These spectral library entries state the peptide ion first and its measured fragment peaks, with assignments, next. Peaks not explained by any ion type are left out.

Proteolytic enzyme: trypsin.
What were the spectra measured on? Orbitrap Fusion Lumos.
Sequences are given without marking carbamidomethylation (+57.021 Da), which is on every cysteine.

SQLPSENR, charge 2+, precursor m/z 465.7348
101.071 1 Imm-Q
175.119 5 y1
185.092 1 internal-PS
188.103 3 a2
198.087 2 b2-H2O
199.072 5 b2-NH3
216.098 63 b2
272.133 2 y2-NH3
289.161 9 y2
329.181 4 b3
358.188 2 y6 2+
505.231 7 y4
584.273 4 y5-H2O
585.262 6 y5-NH3
602.285 100 y5
698.345 2 y6-NH3
715.372 30 y6
825.414 2 y7-H2O
826.398 2 y7-NH3
Conf.: 95%

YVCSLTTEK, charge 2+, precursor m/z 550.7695
102.055 2 Imm-E
129.102 25 y1-H2O
130.086 3 y1-NH3
133.043 9 Imm-C(cam)
136.076 100 Imm-Y
147.113 7 y1
173.128 2 internal-SL-CO
201.123 2 internal-SL
220.075 2 internal-CS-CO
230.059 1 internal-CS-H2O
235.144 81 a2
248.070 4 internal-CS
263.139 12 b2
276.156 4 y2
343.143 5 internal-CSL-H2O
361.153 4 internal-CSL
377.202 11 y3
423.171 2 b3
462.201 3 internal-CSLT
478.250 15 y4
591.335 8 y5
660.354 1 y6-H2O
678.369 24 y6
820.381 10 y7-H2O
838.396 98 y7
937.463 15 y8
Conf.: 99%